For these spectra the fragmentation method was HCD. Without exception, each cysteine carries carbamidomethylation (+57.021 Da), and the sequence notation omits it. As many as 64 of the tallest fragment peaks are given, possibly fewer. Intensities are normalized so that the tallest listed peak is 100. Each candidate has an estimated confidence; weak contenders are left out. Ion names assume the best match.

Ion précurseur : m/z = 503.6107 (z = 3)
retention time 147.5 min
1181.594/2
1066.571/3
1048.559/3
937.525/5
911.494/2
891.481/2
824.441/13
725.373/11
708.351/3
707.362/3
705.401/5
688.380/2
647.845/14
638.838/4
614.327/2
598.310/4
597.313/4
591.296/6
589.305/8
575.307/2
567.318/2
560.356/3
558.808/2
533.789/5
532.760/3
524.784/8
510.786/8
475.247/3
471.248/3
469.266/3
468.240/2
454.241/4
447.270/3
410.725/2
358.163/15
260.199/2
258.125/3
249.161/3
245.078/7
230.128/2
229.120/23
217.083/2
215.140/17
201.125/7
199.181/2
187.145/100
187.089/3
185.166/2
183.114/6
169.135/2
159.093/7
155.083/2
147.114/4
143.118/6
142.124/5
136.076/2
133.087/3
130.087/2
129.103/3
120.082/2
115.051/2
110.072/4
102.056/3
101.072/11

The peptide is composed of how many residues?
Residues: 13.

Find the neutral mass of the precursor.
1507.810 Da, where the mass equals 3 times (m/z − 1.00728).

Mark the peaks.
y5 at 597.313, y6 at 725.373, y7 at 824.441, y8 at 937.525, y8^2+ at 469.266, y9 at 1066.571, y9^2+ at 533.789, y10 at 1181.594, y10^2+ at 591.296, y11^2+ at 647.845, b2 at 215.140, y2-18 at 229.120, y6-18 at 707.362, y6-17 at 708.351, y9-18 at 1048.559, y9-18^2+ at 524.784, y11-18^2+ at 638.838, a2 at 187.145, internal DE-28 at 217.083, internal DE at 245.078, internal LDE at 358.163, internal ILDE at 471.248, imm. Q at 101.072, imm. E at 102.056, imm. H at 110.072

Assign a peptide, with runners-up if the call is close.
TILDELVQRGHEV - 99%

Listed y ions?
y5, y6, y7, y8, y9, y10 and y11.